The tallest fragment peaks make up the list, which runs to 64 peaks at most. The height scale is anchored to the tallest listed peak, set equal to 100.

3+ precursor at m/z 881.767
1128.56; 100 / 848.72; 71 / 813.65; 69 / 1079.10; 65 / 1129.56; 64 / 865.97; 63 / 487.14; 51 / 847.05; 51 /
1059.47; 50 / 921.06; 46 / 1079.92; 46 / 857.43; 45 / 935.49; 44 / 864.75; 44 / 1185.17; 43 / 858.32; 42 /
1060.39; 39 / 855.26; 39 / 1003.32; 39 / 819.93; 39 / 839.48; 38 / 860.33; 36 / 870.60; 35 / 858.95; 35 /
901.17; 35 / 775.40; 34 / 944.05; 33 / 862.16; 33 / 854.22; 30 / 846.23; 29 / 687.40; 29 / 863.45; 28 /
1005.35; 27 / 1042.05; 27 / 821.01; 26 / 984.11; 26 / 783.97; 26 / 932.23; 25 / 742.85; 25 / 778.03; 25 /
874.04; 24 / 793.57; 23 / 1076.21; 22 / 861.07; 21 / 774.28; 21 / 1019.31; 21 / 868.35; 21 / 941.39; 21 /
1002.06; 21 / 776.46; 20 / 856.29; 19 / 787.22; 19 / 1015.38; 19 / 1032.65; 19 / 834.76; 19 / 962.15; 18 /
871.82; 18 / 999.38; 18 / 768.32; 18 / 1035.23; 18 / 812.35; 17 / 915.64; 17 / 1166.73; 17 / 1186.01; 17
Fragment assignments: 487.14 [y4], 687.40 [y6], 774.28 [y7], 1059.47 [y10], 1003.32 [b9], 935.49 [b17(2+)], 1079.10 [b20(2+)], 1128.56 [b21(2+)], 1185.17 [b22(2+)], 783.97 [b14-H2O(2+)], 1060.39 [y10 isotope]
Proposed peptides: {"(cam)-ASDSPIDLFYGDFVGDISEAVIQK": "very weak"}

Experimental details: Digestion: trypsin. MS/MS fragmentation: CID. Fragment masses are of low resolution, good to about 0.5 m/z.